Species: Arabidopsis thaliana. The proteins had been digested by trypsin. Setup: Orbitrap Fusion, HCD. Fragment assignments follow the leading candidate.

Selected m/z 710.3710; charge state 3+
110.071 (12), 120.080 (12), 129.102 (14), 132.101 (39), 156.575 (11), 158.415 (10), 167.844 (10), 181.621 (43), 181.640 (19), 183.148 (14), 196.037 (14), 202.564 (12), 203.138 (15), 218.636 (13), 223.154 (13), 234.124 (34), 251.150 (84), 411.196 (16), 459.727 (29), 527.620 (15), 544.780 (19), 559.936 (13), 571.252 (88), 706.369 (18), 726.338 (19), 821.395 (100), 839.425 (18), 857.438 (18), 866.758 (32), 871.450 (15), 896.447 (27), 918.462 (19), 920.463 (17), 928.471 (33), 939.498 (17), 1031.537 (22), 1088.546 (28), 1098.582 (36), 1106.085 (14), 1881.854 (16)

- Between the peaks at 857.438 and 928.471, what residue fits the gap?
  The two peaks differ by 71.033; this matches alanine (A), residue mass 71.037.

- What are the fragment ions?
  y1 132.101, y2 203.138, y8 857.438, y9 928.471, y11 1098.582, b2 251.150, b7 706.369, b8 821.395, b8++ 411.196, b9 918.462, b9++ 459.727, b10 1031.537, b11 1088.546, b11++ 544.780, b17++ 871.450, y8-H2O 839.425, a2 223.154, int. PGGPFD 571.252, immonium H 110.071, immonium F 120.080

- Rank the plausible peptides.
  LHPGGPFDPLGLAKDPEQGAL
Confidence: 99%

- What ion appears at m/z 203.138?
  m/z 203.138 is labelled y2, which refers to the last 2 residues (AL), charge 1+.

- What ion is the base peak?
  m/z: 821.395 | Ion: b8 | Description: the first 8 residues (LHPGGPFD), charge 1+

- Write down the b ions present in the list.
  b2, b7, b8, b9, b10, b11 and b17.

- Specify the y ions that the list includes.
  y1, y2, y8, y9 and y11.